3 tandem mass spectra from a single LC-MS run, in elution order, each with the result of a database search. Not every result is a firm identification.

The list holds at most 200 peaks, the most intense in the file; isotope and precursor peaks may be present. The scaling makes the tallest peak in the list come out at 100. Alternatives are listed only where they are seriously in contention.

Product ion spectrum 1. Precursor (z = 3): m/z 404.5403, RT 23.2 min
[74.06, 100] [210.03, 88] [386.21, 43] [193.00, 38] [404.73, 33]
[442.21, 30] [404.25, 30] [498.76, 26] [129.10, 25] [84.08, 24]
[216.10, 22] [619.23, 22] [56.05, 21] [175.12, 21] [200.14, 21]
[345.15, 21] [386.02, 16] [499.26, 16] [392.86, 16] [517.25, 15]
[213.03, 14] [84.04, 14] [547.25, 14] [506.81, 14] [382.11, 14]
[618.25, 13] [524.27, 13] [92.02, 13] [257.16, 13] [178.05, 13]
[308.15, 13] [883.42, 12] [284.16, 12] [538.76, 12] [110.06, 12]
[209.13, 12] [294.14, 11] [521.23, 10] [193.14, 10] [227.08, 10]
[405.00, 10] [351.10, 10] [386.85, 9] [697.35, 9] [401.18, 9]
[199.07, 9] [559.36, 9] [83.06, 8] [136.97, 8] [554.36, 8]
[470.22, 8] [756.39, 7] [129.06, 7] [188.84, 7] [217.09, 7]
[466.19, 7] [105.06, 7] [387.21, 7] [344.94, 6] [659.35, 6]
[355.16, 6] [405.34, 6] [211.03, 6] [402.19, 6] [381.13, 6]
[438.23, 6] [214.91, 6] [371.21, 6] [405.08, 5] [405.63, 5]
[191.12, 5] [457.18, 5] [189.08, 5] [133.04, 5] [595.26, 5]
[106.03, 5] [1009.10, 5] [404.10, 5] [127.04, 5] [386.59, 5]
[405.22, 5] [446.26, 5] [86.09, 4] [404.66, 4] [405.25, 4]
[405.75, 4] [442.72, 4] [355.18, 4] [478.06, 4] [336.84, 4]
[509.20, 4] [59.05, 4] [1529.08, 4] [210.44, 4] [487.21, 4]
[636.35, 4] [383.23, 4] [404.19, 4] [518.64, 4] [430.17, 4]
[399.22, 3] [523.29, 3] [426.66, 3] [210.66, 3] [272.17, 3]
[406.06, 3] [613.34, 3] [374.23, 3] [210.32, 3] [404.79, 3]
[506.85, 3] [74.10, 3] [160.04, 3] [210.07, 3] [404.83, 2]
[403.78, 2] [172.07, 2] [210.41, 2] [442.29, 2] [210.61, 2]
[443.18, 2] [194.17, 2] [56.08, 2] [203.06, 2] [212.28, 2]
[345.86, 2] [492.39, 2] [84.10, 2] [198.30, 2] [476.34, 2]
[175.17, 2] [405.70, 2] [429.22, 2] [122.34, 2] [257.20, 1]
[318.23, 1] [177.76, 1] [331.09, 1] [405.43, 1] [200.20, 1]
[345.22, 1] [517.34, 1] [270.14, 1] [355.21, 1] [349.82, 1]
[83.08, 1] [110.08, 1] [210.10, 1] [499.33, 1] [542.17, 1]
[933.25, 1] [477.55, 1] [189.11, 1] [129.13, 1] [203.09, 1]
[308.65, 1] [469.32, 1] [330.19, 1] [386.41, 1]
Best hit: TNISC(cam)IHPNR
Certainty: 0.25
Observed mass: 1210.599 Da
Assigned peaks:
ion	m/z
y1	175.12
y3	386.21
y5	636.35
y7	883.42
y7^2+	442.21
y8^2+	498.76
b2	216.10
y9-NH3^2+	547.25
b2-NH3	199.07
a1	74.06
imm(L/I)	86.09
imm(C(cam))	133.04
y7^2+ M+1	442.72
y8^2+ M+1	499.26

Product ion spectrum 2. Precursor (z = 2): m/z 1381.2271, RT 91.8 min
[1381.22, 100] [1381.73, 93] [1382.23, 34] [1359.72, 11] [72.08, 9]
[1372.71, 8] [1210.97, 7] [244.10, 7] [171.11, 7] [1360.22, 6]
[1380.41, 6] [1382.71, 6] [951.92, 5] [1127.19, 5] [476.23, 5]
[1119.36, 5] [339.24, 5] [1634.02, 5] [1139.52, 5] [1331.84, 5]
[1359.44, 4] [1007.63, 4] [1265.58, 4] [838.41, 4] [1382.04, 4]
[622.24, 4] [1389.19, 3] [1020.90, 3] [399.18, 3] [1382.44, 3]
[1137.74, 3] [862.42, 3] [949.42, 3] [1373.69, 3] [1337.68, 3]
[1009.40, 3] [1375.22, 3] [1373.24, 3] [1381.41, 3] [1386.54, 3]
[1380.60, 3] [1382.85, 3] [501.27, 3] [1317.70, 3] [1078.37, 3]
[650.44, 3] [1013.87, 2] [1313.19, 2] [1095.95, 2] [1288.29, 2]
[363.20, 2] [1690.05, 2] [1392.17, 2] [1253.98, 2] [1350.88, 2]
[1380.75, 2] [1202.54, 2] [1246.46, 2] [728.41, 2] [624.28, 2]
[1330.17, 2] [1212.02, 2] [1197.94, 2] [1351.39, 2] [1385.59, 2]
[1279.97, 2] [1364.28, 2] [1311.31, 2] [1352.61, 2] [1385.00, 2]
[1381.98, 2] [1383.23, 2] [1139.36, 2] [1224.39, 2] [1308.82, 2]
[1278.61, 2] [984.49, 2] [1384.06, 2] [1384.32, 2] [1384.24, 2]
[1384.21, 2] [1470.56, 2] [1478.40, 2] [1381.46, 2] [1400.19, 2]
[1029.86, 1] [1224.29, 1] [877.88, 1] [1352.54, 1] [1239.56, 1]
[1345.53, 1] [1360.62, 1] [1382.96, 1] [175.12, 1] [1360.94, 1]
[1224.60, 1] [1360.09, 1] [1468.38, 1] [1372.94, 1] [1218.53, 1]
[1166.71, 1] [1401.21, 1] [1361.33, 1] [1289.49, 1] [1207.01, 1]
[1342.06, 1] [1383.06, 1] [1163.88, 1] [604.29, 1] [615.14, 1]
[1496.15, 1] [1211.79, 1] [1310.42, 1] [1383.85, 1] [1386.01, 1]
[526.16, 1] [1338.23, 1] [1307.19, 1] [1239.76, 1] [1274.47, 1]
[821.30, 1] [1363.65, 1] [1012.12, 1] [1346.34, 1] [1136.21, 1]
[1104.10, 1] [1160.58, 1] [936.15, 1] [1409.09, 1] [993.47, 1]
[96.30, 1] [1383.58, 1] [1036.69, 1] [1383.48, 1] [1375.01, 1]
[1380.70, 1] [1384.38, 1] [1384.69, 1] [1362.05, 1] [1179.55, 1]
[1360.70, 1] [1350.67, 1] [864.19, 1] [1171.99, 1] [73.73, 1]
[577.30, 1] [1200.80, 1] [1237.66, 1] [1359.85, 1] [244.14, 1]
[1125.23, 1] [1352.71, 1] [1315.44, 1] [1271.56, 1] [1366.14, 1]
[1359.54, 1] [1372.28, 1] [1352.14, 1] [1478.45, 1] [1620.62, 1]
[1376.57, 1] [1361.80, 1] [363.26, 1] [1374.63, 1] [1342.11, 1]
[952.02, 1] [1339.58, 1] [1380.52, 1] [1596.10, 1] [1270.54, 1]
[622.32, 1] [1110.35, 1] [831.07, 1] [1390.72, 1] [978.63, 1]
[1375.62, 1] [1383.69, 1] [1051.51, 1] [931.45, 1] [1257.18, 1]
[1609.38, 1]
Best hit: none found
Observed mass: 2760.440 Da

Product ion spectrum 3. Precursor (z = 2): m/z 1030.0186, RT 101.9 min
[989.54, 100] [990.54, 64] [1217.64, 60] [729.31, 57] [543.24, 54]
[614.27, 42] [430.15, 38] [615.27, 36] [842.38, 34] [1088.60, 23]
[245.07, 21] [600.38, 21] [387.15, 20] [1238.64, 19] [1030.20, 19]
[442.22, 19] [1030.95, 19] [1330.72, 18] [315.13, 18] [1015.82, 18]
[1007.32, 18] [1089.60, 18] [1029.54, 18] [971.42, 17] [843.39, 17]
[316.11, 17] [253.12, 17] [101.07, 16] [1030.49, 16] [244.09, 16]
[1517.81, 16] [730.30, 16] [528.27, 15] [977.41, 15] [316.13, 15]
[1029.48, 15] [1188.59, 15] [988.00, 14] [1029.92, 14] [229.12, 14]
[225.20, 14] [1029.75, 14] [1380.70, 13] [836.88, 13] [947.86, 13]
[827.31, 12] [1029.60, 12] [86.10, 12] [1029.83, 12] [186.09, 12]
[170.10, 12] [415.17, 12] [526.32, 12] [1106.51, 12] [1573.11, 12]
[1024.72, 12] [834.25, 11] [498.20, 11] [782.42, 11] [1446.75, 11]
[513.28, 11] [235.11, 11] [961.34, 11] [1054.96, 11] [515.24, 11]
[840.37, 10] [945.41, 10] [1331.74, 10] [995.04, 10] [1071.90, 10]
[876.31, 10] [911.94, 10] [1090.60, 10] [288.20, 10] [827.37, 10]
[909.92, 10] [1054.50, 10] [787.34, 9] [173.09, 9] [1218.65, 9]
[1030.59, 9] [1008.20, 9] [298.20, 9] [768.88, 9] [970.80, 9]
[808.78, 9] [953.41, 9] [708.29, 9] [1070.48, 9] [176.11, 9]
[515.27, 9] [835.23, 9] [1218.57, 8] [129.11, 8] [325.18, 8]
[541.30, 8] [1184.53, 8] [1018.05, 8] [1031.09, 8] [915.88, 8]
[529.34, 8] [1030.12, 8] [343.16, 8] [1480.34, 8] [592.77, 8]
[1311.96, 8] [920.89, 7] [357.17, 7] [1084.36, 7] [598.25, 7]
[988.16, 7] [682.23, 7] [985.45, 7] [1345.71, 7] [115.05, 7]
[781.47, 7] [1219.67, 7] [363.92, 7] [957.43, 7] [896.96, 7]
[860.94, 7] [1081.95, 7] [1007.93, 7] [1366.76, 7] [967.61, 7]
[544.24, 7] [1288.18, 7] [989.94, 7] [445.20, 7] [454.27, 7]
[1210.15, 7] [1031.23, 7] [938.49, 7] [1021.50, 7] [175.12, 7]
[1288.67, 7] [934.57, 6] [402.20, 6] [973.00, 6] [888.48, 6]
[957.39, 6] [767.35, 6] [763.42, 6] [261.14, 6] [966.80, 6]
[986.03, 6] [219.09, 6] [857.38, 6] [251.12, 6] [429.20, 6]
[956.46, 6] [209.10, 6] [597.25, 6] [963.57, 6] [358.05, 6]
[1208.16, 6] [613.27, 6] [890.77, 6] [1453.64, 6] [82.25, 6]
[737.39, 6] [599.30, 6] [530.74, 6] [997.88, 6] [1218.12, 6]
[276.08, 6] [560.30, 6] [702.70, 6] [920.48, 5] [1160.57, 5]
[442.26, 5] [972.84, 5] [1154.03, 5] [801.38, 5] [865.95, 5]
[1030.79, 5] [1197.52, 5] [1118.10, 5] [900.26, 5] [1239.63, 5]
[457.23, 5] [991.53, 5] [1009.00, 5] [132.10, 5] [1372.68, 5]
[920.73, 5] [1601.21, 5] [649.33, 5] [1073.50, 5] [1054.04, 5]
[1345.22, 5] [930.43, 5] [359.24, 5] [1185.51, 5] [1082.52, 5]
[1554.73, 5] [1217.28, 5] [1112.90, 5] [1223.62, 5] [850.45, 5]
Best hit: not identified
Observed mass: 2058.023 Da

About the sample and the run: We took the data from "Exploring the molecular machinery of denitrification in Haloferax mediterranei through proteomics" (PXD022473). Sample from Haloferax mediterranei ATCC 33500. The study characterises the membrane proteome of the haloarchaeon Haloferax mediterranei grown anaerobically with nitrate (denitrifying conditions). Membranes were solubilised with Triton X-100 into micelles, which were enriched for denitrification enzymes by two anion-exchange chromatography steps, and the crude extract and eluates were analysed by LC-MS/MS. The proteins had been digested by trypsin. Fragmentation used: CID.